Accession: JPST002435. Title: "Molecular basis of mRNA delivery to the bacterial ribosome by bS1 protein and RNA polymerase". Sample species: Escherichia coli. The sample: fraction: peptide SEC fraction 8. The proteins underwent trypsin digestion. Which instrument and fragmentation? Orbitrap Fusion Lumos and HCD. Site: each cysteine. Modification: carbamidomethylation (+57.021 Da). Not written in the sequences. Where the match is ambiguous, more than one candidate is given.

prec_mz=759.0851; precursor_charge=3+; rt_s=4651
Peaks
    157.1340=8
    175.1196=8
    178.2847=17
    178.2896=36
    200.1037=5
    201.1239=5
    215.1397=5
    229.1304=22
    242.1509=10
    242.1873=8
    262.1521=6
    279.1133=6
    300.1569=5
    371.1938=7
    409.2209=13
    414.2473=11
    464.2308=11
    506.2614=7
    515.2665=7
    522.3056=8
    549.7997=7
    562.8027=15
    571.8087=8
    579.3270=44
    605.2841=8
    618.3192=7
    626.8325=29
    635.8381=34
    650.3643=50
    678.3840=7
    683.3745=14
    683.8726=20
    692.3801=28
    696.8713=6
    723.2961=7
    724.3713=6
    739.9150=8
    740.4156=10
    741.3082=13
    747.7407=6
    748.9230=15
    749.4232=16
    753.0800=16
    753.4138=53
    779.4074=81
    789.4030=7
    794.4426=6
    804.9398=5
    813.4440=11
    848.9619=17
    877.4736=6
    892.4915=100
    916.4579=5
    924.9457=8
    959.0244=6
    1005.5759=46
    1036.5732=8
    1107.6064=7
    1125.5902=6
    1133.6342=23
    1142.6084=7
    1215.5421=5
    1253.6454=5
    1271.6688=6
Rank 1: QAKKDLSEELQILEAGLFSR
Reliability: 99%
Formula: C100H167N27O33 | Calculated monoisotopic mass: 2274.2220 Da | Mass error: +5.1 ppm | Matched intensity: 74% | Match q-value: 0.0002 | Taxon: Escherichia coli | Measured neutral mass: 2274.233 Da | Stretches of unproven order: Q1-A2, K3-E9
Ions assigned: y1+ 175.12; b2+ 200.10; int. LS 201.12; int. LQ 242.15; y2+ 262.15; int. ELQ 371.19; y3+ 409.22; b9-H2O++ 506.26; b9++ 515.27; y4+ 522.31; b10-H2O++ 562.80; b10++ 571.81; y5+ 579.33; b11-H2O++ 626.83; b11++ 635.84; y6+ 650.36; b12-H2O++ 683.37; b12-NH3++ 683.87; b12++ 692.38; b13-H2O++ 739.92; b13-NH3++ 740.42; b13++ 748.92; b13++ isotope 749.42; prec-H2O+++ 753.08; prec-NH3+++ 753.41; y7+ 779.41; b14++ 813.44; b15++ 848.96; b16++ 877.47; y8+ 892.49; y9+ 1005.58; b10-NH3+ 1125.59; y10+ 1133.63; b10+ 1142.61; b11-NH3+ 1253.65